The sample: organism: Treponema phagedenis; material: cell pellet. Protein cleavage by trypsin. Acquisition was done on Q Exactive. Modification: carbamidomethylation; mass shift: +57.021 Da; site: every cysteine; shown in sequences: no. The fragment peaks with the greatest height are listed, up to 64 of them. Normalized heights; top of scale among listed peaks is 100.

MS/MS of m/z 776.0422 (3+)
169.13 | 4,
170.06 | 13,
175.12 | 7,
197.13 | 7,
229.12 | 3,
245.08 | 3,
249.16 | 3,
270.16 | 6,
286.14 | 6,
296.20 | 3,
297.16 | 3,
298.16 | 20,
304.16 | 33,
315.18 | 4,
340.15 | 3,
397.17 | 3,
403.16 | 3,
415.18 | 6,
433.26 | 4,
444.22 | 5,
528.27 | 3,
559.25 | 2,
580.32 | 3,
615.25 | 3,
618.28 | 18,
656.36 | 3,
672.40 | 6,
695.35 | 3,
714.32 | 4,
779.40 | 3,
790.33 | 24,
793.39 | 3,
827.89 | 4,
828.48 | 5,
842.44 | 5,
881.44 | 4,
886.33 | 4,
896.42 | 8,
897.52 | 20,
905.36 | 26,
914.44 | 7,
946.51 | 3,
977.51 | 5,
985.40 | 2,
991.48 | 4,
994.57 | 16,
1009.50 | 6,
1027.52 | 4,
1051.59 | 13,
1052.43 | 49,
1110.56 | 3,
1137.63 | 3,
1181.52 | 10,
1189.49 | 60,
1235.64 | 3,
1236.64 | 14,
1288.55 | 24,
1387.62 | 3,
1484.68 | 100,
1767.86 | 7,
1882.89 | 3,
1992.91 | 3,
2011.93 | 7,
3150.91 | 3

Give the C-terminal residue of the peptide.
Arginine (R)

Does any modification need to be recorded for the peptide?
None to report.

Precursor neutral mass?
2325.105 Da, where the mass equals 3 times (m/z − 1.00728).

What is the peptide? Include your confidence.
WKEDLGIPVVHFDGDQADER, firm, 99%

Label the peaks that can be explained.
m/z 1484.68: y13
m/z 1189.49: y10
m/z 1052.43: y9
m/z 304.16: y2
m/z 905.36: y8
m/z 1288.55: y11
m/z 790.33: y7
m/z 298.16: b2-NH3
m/z 618.28: y5
m/z 2011.93: y18
m/z 175.12: y1
m/z 197.13: internal-PV
m/z 1767.86: y16
m/z 286.14: internal-DLG
m/z 415.18: internal-EDLG
m/z 842.44: b7
m/z 444.22: b3
m/z 169.13: internal-PV-CO
m/z 315.18: b2
m/z 827.89: y15++
m/z 433.26: internal-PVVH
m/z 695.35: internal-PVVHFD
m/z 1387.62: y12
m/z 580.32: internal-PVVHF
m/z 296.20: internal-PVV
m/z 1137.63: b10
m/z 245.08: internal-ED
m/z 229.12: internal-DL
m/z 1882.89: y17
m/z 559.25: b4

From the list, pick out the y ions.
y1, y2, y5, y7, y8, y9, y10, y11, y12, y13, y15, y16, y17 and y18.

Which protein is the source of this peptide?
2-hydroxyacyl-CoA dehydratase subunit D (fldB, A0A0B7GS50, Treponema phagedenis), residues 371 to 390; the same sequence is also encoded elsewhere (other genes: 1).

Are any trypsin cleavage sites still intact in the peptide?
1, after K2.